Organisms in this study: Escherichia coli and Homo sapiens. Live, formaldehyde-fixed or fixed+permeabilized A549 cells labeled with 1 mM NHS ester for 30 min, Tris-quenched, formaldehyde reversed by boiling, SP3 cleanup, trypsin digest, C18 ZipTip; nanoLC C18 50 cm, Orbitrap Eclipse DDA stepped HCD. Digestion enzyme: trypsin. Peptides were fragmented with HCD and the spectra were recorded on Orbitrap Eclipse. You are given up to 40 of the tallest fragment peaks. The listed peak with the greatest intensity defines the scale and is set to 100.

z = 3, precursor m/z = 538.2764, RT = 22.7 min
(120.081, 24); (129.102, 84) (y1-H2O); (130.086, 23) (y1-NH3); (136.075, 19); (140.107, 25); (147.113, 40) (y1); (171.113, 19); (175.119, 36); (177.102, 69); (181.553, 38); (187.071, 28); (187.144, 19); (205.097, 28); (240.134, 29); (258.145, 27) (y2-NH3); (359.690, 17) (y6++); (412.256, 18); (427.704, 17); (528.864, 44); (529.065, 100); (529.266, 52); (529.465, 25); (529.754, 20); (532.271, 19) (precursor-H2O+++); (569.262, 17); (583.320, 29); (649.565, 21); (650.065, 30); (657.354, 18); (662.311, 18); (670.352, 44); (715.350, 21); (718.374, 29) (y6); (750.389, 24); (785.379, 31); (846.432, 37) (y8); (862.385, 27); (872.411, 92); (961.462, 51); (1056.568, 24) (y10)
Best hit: GGEEK(prop)PIGAGEEKQK
Probability: 0.40
Close rivals: something unlisted (confidence 0.60)
Precursor neutral mass: 1611.807 Da